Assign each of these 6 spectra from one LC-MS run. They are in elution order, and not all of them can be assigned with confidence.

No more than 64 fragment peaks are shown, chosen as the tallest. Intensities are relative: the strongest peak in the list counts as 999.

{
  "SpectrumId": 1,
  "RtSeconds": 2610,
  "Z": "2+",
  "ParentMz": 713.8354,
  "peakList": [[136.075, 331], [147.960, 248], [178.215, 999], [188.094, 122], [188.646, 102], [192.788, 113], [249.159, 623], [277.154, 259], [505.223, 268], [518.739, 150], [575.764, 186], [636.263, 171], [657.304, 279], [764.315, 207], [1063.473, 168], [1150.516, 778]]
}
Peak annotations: none
Suggested sequence: unidentified

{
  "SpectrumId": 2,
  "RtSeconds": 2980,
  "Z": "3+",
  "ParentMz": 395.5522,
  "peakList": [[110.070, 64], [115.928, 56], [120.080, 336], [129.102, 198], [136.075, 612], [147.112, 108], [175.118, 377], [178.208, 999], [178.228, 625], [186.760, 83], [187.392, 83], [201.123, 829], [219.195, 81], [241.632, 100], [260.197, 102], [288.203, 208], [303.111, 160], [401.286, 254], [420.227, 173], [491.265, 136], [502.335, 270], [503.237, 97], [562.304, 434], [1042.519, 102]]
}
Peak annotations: none
Suggested sequence: not identified

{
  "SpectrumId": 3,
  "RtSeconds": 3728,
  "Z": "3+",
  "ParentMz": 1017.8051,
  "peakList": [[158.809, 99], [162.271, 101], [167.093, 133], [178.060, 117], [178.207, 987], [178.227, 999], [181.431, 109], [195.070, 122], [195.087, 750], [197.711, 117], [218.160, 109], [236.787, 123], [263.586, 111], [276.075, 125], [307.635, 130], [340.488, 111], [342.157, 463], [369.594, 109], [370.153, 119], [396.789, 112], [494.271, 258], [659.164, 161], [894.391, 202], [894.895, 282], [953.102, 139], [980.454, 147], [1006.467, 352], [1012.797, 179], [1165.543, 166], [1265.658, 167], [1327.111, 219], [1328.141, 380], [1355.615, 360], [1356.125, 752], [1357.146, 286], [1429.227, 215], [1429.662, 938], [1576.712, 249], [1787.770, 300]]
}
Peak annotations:
mz,ion
494.271,y4
1787.770,y16
894.391,y16++
1327.111,y24++
1355.615,y25++
953.102,y26+++
195.087,b2
342.157,b3
167.093,a2
894.895,y16++ 13C
1356.125,y25++ 13C
Suggested sequence: GHFGPINSVAFHPDGK(+114.04)SYSSGGEDGYVR
Confidence in the match: tentative, 60%
Lower-ranked matches: nothing close

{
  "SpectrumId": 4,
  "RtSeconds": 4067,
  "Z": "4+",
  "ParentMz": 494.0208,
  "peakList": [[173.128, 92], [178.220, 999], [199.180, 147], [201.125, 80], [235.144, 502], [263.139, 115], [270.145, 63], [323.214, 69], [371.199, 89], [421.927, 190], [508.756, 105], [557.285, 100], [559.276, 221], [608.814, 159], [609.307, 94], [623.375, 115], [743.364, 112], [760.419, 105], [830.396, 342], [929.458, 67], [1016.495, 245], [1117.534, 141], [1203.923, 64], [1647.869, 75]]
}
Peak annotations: none
Suggested sequence: unidentified
Seems to contain ions of: YVVTSVSWWSHK (3+), giving b2 263.139, y4 557.285, y5 743.364, y6 830.396, y7 929.458, y8 1016.495

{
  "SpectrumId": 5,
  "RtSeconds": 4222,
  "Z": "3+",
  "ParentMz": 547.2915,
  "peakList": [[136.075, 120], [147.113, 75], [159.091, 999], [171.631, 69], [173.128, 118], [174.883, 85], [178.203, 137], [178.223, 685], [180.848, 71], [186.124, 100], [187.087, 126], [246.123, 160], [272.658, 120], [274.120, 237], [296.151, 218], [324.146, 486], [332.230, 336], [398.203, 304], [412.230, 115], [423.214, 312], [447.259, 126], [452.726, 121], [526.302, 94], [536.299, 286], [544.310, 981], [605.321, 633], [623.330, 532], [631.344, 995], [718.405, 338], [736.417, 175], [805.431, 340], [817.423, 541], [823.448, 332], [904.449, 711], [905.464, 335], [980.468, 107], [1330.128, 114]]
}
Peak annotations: none
Suggested sequence: unidentified

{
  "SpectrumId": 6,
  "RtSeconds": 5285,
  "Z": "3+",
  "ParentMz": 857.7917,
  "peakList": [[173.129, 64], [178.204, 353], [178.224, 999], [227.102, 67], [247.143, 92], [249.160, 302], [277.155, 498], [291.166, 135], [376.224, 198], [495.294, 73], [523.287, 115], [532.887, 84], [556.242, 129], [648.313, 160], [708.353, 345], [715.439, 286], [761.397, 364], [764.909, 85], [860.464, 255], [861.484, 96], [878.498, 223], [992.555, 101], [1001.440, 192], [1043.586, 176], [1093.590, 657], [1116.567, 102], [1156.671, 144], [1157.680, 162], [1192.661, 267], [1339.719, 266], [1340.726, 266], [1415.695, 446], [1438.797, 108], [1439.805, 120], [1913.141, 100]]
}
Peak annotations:
mz,ion
648.313,y5
761.397,y6
860.464,y7
1415.695,y12
708.353,y12++
1043.586,b8
1156.671,b9
1157.680,b9 13C
Suggested sequence: VIQK(+114.04)ALEFIPSDQQVINEMVR
Confidence in the match: fairly confident, 90%
Lower-ranked matches: nothing close
Calculated monoisotopic mass: 2570.3527 Da
Protein match: Isoform 2 of Pumilio homolog 1 (PUM1, Q14671-2)
Protein's organism: Homo sapiens

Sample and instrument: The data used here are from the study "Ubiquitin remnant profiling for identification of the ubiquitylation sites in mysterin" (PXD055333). Species: Homo sapiens. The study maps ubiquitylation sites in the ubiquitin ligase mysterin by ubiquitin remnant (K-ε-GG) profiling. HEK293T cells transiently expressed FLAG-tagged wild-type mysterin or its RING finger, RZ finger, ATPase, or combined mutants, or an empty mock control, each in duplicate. The sample: strain: HEK293T; material: cells; genotype: mysterin RZ finger mutant (H4509A) overexpression; extract: K-ε-GG ubiquitin remnant peptide enrichment. Protease used: trypsin. Instrument: Orbitrap Fusion Lumos (fragmentation by HCD).